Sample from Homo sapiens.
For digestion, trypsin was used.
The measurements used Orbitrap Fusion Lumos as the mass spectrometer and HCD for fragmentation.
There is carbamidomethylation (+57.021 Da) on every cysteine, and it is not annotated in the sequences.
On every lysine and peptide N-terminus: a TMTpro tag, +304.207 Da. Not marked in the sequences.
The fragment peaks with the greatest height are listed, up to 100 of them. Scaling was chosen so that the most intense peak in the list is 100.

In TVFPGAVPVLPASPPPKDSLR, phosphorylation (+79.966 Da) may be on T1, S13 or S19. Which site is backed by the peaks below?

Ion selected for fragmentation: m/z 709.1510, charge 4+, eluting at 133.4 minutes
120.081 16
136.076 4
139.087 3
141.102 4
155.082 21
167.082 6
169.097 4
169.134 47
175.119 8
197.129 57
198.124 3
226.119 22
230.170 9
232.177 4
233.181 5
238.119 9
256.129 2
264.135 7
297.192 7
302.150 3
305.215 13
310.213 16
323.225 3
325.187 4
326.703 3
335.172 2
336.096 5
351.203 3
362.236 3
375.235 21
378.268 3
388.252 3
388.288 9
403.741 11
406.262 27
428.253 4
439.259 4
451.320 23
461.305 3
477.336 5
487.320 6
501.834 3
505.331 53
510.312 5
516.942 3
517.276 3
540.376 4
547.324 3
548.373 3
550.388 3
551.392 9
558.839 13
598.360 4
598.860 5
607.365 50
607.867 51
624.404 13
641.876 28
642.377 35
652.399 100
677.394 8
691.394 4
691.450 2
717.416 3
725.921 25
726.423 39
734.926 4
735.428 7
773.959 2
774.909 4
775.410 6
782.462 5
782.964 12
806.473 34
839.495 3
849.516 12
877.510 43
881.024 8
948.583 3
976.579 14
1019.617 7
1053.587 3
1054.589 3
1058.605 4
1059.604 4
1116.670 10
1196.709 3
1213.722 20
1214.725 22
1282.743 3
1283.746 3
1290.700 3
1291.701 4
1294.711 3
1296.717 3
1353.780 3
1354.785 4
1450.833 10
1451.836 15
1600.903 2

The ion evidence from y3 at 375.235, y8^2 at 607.365 and y8 at 1213.722 matches a modified S13 and not a modification on S19. There is a fit between b2 at 505.331, b3 at 652.399 and b6 at 877.510 and S13, and none between b2 at 505.331, b3 at 652.399 and b6 at 877.510 and T1. The site turns out to be S13: TVFPGAVPVLPAS(+79.97)PPPKDSLR.

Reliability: confident, 99%
Peak assignments:
652.40	b3
197.13	int VP
505.33	b2
607.87	y8^2 13C
607.37	y8^2
169.13	int VP-CO
877.51	b6
726.42	y11-H3PO4^2 13C
642.38	y9-H3PO4^2 13C
806.47	b5
641.88	y9-H3PO4^2
406.26	b1
725.92	y11-H3PO4^2
226.12	int PGA
1214.73	y8 13C
155.08	int PG
375.24	y3
1213.72	y8
120.08	Imm-F
310.21	int PVL
1451.84	y11-H3PO4 13C
976.58	b7
624.40	a3
558.84	y7^2
305.22	whole tag
849.52	a6
1450.83	y11-H3PO4
1116.67	y7
175.12	y1
677.39	y10-H3PO4^2
1019.62	y6
775.41	y11^2 13C
487.32	b2-H2O
510.31	y6^2
477.34	a2
782.46	y12-H3PO4^2
598.86	y8-H2O^2 13C
336.10	int PAS(+79.97)
774.91	y11^2
598.36	y8-H2O^2
169.10	int PA
141.10	int PA-CO
1354.79	y10-H3PO4 13C
325.19	int PGAV
517.28	y11^3 13C
1283.75	y9-H3PO4 13C
302.15	int FPG
1353.78	y10-H3PO4
516.94	y11^3
948.58	a7
839.50	int PPPKD
1282.74	y9-H3PO4
378.27	a1